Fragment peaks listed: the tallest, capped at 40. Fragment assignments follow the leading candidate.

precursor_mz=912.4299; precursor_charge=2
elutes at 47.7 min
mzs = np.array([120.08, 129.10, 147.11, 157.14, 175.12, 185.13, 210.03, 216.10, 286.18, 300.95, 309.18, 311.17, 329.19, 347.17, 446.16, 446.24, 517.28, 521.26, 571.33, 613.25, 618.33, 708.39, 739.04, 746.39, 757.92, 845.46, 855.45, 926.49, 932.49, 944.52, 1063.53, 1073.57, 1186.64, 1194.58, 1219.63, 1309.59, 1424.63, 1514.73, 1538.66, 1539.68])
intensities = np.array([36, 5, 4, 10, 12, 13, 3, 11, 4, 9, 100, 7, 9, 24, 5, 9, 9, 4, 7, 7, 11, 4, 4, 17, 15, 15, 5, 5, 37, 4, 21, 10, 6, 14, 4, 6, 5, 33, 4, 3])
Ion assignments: [(175.12, "y1 +R"), (347.17, "y3 +GD"), (446.24, "y4 +V"), (517.28, "y5 +A"), (618.33, "y6 +T"), (746.39, "y7 +Q"), (845.46, "y8 +V"), (932.49, "y9 +S"), (1063.53, "y10 +M"), (1194.58, "y11 +M"), (1309.59, "y12 +D"), (185.13, "b2 +AL"), (286.18, "b3 +T"), (613.25, "b6-17"), (157.14, "a2"), (311.17, "internal VQT-18"), (329.19, "internal VQT"), (446.16, "internal TDND")]
Leading candidate: ALTDNDMMSVQTAVGDR
Confidence: 0.99
Molecular formula: C72H122N22O29S2; Intensity explained: 45%; Bonds covered: 13 of 16; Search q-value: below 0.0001; Protein match: Phosphoglucosamine mutase (glmM, A0ABS7V340); Taxon: Leuconostoc gelidum; Order taken from the database: A1-L2, D4-N5, G15-D16

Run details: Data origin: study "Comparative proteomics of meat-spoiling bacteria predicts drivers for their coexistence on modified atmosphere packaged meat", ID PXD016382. Sample details: material: bacterial cells; medium: meat simulation medium; time: exponential growth phase. Protein cleavage by trypsin. MS/MS on Q Exactive HF-X, fragmentation by HCD.